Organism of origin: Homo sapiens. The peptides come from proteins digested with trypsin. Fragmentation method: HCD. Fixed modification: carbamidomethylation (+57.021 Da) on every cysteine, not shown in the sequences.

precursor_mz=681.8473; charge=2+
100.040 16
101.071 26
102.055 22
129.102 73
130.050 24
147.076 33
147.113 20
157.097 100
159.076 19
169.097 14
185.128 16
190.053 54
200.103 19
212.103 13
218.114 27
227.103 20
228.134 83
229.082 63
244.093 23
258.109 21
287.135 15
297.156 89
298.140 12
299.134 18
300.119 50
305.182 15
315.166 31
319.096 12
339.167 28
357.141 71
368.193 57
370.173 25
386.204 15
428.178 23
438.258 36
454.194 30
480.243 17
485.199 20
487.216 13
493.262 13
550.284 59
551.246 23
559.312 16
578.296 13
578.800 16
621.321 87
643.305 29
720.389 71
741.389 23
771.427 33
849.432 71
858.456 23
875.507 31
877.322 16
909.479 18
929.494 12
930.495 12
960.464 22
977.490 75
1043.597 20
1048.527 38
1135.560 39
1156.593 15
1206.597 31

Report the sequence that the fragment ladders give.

With a charge of 2+, the precursor at m/z 681.8473 amounts to 1361.680 Da as a neutral molecule.

y ions, from the C-terminus, starting at water plus a proton (19.018):
y1 147.113: +128.095 = K
y3 305.182: +158.069 = a gap that may be A + S, or G + T (this step gives no order)
y5 493.262: +188.080 = a gap that may be G + M, or S + T (this step gives no order)
y6 550.284: +57.022 = G
y7 621.321: +71.037 = A
y8 720.389: +99.068 = V
y9 849.432: +129.043 = E
y10 977.490: +128.058 = Q
y11 1048.527: +71.037 = A
y12 1135.560: +87.033 = S
y13 1206.597: +71.037 = A
From the final y ion to the full peptide (MH+): 156.09 = a gap that may be R, or G + V (this step gives no order)

The b ladder begins at 1.007 (a proton) and is read from the N-terminus:
b? 157.097: +156.090 = a gap that may be R, or G + V (this step gives no order)
b? 228.134: +71.037 = A
b? 315.166: +87.032 = S
b? 386.204: +71.038 = A
b? 643.305: +257.101 = a gap that may be A + W, or C(+57.02) + P, or E + Q (this step gives no order)

Combined: [156.090]ASAQEVAG[188.080][158.069]K. These steps give only the mass of each gap.

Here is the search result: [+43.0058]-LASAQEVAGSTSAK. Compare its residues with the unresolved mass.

Gap 156.090 -> [+43.0058]-L (156.090)
Gap 188.080 -> ST (188.080)
Gap 158.069 -> SA (158.069)
Whole peptide: calculated 1361.679 Da, measured 1361.680.

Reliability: 0.99
Fragment annotation:
- imm. Q, 101.071
- imm. E, 102.055
- a1, 129.102
- y1, 147.113
- b1, 157.097
- int. AS, 159.076
- int. AQ, 200.103
- b2, 228.134
- int. QE, 258.109
- int. SAQ, 287.135
- b3-H2O, 297.156
- y3, 305.182
- b3, 315.166
- b4-H2O, 368.193
- b4, 386.204
- y10-H2O++, 480.243
- y5, 493.262
- y6, 550.284
- y7, 621.321
- b6, 643.305
- y8, 720.389
- y9, 849.432
- y10-NH3, 960.464
- y10, 977.490
- y11, 1048.527
- y12, 1135.560
- y13, 1206.597